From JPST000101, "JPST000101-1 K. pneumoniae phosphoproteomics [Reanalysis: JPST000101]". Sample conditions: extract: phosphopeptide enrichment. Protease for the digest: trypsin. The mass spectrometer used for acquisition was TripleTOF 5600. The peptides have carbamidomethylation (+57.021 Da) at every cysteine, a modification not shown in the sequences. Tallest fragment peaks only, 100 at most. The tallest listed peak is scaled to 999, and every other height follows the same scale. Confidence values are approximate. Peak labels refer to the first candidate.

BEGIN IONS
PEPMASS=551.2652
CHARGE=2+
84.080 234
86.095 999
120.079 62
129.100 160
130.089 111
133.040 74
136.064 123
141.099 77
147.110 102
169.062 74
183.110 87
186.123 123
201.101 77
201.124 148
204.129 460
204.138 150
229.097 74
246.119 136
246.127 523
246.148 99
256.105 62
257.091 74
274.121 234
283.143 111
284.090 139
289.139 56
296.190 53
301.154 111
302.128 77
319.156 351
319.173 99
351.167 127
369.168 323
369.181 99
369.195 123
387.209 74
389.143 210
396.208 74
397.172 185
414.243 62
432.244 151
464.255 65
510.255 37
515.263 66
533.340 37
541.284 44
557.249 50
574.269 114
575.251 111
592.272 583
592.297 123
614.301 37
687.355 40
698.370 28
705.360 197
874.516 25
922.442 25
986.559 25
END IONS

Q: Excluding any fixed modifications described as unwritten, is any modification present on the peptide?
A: Yes. On the peptide: cyclisation to pyroglutamate on the N-terminus.

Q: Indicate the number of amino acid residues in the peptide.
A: 10 amino acid residues.

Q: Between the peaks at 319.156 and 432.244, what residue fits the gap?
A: The gap amounts to 113.088; the matching residue is leucine or isoleucine (L/I) at residue mass 113.084.

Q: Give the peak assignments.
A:
mz,ion
147.110,y1
204.138,y2
319.156,y3
432.244,y4
592.272,y5
705.360,y6
169.062,b2
284.090,b3
397.172,b4
510.255,b5
130.089,y1-NH3
186.123,y2-H2O
301.154,y3-H2O
414.243,y4-H2O
574.269,y5-H2O
575.251,y5-NH3
687.355,y6-H2O
246.127,internal-IC-CO
274.121,internal-IC
84.080,imm. K-NH3
86.095,imm. L/I

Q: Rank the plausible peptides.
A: {"[Gln->pyro-Glu]-QGDLICLDGK": "almost certain"}

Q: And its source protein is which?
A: Succinate--CoA ligase [ADP-forming] subunit beta (sucC, A6T6F6), residues 206 to 215.

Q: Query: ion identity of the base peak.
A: For m/z 86.095, the assignment is imm. L/I: the immonium ion of leucine or isoleucine.

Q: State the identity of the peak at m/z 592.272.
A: m/z 592.272 is assigned as y5, that is, the last 5 residues (CLDGK), charge 1+.

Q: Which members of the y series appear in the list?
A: y1, y2, y3, y4, y5 and y6.